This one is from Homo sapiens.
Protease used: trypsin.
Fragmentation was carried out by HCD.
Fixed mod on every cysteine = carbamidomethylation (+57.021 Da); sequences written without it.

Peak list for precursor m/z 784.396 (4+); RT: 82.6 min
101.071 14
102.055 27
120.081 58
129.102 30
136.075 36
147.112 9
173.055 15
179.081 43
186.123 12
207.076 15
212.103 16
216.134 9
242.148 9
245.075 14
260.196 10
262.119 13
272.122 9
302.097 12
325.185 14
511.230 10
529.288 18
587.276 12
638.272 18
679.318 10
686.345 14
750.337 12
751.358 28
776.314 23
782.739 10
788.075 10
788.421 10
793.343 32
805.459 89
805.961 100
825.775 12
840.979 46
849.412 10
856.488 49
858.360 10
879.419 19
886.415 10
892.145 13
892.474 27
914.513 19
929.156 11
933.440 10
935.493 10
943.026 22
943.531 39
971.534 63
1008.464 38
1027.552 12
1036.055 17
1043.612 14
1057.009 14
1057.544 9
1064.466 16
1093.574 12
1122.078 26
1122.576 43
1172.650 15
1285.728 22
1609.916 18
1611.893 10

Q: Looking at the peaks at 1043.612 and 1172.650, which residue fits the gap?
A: It works out to 129.038, which fits glutamate (E) (residue mass 129.043).

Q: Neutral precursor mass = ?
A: 3133.555 Da. Working: subtract the proton mass 1.00728 from the m/z, then multiply by 4.

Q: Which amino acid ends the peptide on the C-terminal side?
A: Lysine, written K.

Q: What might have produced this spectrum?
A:
1) (+43.01)-YGKDATNVGDEGGFAPNILENKEGLELLK: very strong, 99%

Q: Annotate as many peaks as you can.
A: Imm-E (102.055), Imm-F (120.081), y1-18 (129.102), Imm-Y (136.075), y1 (147.112), int. GD (173.055), a1 (179.081), int. GK (186.123), b1 (207.076), int. PN (212.103), int. DE (245.075), y2 (260.196), int. GGF (262.119), int. VGD (272.122), int. GDE (302.097), int. PNI (325.185), b7-17 (776.314), b7 (793.343), y14^2 (805.459), y14^2 isotope (805.961), y15^2 (840.979), y16^2 (914.513), y17^2 (943.026), y17^2 isotope (943.531), y18^2 (971.534), y19-17^2 (1027.552), y19^2 (1036.055), y9 (1043.612), b10 (1064.466), y20^2 (1093.574), y21^2 (1122.078), y21^2 isotope (1122.576), y10 (1172.650), y11 (1285.728), y14 (1609.916)

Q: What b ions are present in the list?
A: b1, b7 and b10.

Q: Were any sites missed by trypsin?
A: Missed cleavages: 2; C-terminal to K3 and K22.

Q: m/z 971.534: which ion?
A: Ion: y18^2. m/z: 971.534. Corresponds to the last 18 residues (GGFAPNILENKEGLELLK), charge 2+.

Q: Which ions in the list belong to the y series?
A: y1, y2, y9, y10, y11, y14, y15, y16, y17, y18, y19, y20 and y21.